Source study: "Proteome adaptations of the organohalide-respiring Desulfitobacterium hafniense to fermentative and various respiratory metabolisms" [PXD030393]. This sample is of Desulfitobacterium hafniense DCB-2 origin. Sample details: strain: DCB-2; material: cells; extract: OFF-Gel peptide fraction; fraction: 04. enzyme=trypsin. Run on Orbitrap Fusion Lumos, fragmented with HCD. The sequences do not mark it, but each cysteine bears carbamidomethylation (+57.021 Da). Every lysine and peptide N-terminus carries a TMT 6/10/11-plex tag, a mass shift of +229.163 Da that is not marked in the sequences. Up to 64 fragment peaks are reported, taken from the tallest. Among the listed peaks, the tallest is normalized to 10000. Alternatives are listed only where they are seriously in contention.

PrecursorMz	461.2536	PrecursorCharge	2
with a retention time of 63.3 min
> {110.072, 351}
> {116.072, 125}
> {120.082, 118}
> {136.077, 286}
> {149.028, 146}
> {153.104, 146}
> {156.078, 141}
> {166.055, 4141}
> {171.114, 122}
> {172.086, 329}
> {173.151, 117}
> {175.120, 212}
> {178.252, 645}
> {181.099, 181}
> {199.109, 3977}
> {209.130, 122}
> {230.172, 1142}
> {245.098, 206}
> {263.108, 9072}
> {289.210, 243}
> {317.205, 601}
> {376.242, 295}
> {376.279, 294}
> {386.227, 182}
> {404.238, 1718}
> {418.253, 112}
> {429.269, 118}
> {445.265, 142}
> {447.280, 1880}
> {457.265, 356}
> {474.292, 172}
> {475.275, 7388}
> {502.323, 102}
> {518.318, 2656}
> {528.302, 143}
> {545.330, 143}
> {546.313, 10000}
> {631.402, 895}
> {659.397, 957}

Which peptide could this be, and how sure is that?
SSAAIPM[Oxidation]
Estimated confidence: very strong
Alternatives: none found

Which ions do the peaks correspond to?
ion	m/z
y1+	166.055
y2-CH4SO+	199.109
intact tag	230.172
y2-H2O+	245.098
y2+	263.108
a1+	289.210
b1+	317.205
a2+	376.242
b2-H2O+	386.227
b2+	404.238
a3+	447.280
b3-H2O+	457.265
b3+	475.275
a4+	518.318
b4-H2O+	528.302
b4+	546.313
a5+	631.402
b5+	659.397

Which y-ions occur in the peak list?
y1 and y2.

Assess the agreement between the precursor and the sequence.
The m/z should be 461.2493 in theory, so the error is +9.4 ppm.

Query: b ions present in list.
b1, b2, b3, b4 and b5.